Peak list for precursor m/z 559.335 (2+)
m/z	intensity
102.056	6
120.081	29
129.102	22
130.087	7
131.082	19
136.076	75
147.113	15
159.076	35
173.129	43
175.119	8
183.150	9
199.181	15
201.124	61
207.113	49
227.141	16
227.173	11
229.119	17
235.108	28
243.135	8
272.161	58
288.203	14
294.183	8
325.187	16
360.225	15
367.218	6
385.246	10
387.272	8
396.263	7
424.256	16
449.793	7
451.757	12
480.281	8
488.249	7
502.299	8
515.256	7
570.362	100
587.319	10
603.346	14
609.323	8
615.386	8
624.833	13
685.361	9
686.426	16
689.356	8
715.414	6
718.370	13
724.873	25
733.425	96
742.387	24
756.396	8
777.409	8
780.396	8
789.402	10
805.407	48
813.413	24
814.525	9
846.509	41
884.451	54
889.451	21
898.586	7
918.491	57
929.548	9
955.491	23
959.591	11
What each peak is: 147.113 y1 +K | 360.225 y3 +NV | 570.362 y5 +PL | 733.425 y6 +Y | 367.218 y6(2+) | 846.509 y7 +L | 959.591 y8 +L | 159.076 b2 +SA | 272.161 b3 +L | 385.246 b4 +L | 129.102 y1-18 | 130.087 y1-17 | 131.082 a2 | 325.187 PLN internal | 424.256 PLNV internal | 488.249 YPLN internal | 136.076 immonium Y
Likeliest peptide: SALLYPLNVK (99%)
Monoisotopic mass: 1116.6543 Da | Matched intensity: 40% | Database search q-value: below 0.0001 | Source protein: FIST C domain-containing protein (Celly_1238, F0RGN7) | Species: Cellulophaga lytica | Stretches of unproven order: S1-A2, P6-L7, N8-V9
Looks chimeric with: YAAGFESVFK (2+, m/z 559.78): 235.108 b2 | 294.183 y2 | 480.281 y4 | 609.323 y5 | 756.396 y6 | 813.413 y7 | 884.451 y8 | 955.491 y9

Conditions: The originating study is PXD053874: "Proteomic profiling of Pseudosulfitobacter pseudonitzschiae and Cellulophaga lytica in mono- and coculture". The study's record names Cellulophaga lytica and Pseudosulfitobacter pseudonitzschiae. Conditions of this sample: material: cells from agar colonies; medium: RMAR agar (1.2% agar). Cleaved with trypsin. Mass spectrometer Orbitrap Exploris 480, fragmentation HCD.